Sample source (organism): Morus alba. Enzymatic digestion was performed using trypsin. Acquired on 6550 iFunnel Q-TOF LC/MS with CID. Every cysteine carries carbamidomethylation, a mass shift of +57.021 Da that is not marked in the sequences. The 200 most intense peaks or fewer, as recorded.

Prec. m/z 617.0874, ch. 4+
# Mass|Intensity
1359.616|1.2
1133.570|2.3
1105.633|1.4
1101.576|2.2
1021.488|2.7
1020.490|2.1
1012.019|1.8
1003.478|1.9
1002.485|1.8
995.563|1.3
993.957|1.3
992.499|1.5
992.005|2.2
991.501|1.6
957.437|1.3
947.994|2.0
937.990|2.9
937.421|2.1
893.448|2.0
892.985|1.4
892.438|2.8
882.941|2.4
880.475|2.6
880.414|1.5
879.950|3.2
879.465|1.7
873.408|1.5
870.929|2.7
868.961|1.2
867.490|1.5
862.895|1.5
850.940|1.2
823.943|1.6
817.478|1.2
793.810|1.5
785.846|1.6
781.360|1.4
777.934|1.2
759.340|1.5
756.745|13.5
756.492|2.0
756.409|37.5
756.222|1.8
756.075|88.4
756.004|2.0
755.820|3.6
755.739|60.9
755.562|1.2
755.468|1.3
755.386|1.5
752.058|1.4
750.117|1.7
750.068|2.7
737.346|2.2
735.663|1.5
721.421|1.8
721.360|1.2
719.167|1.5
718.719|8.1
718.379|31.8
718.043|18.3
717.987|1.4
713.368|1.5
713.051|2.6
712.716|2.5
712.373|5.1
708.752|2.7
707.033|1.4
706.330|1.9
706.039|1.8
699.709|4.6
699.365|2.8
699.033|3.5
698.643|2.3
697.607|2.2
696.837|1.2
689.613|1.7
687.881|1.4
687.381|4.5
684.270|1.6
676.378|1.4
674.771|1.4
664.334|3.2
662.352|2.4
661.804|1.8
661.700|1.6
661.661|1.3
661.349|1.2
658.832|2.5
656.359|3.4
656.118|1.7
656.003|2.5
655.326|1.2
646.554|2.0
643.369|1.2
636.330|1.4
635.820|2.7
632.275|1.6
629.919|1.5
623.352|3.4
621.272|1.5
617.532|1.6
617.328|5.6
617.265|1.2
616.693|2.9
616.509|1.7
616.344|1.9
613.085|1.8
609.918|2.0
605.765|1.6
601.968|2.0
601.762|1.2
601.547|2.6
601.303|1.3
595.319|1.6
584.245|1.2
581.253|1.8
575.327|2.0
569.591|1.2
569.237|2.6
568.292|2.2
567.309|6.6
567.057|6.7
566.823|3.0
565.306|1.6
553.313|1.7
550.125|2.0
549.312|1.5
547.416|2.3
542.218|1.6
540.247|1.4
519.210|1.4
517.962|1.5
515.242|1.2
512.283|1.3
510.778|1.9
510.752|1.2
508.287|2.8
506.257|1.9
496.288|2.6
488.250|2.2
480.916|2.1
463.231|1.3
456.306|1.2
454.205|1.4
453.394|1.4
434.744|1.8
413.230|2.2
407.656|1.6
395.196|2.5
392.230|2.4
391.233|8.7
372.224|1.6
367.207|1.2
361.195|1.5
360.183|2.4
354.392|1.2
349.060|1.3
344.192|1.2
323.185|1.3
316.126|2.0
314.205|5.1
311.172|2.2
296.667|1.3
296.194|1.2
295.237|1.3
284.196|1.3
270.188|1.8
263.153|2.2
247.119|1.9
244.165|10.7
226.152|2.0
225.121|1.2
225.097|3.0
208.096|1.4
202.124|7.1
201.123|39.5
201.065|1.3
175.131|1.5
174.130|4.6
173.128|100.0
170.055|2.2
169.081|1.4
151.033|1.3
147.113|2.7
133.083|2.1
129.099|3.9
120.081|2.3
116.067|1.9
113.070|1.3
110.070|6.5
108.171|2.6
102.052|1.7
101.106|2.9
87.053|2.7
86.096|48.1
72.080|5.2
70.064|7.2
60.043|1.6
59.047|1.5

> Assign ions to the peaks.
147.113 y_1 +K, 244.165 y_2 +P, 391.233 y_3 +F, 506.257 y_4 +D, 676.378 y_6 +GL, 892.438 y_8 +SE, 1020.490 y_9 +Q, 510.752 y_9^2, 1133.570 y_10 +L, 635.820 y_11^2 +H, 664.334 y_12^2 +G, 480.916 y_13^3 +L, 850.940 y_15^2 +FL, 879.465 y_16^2 +G, 947.994 y_17^2 +H, 991.501 y_18^2 +S, 661.349 y_18^3, 699.033 y_19^3 +L, 718.043 y_20^3 +G, 755.739 y_21^3 +L, 567.057 y_21^4, 201.123 b_2 +SI, 314.205 b_3 +L, 226.152 y_2-H2O, 488.250 y_4-H2O, 1002.485 y_9-H2O, 1003.478 y_9-NH3, 655.326 y_12-H2O^2, 712.373 y_13-NH3^2, 296.194 b_3-H2O, 173.128 a_2, 225.097 SH internal, 284.196 ILG internal, 70.064 imm(P), 86.096 imm(L/I), 101.106 imm(K), 110.070 imm(H), 120.081 imm(F), 174.130 a_2 13C, 175.131 a_2 13C2, 202.124 b_2 13C, 567.309 y_21^4 13C, 699.365 y_19^3 13C, 718.379 y_20^3 13C, 718.719 y_20^3 13C2, 756.075 y_21^3 13C, 756.409 y_21^3 13C2, 756.745 y_21^3 13C3, 893.448 y_8 13C, 992.005 y_18^2 13C, 992.499 y_18^2 13C2, 1021.488 y_9 13C

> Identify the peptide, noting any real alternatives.
SILGLSHGFLLGHLQSEGLDFPK 99%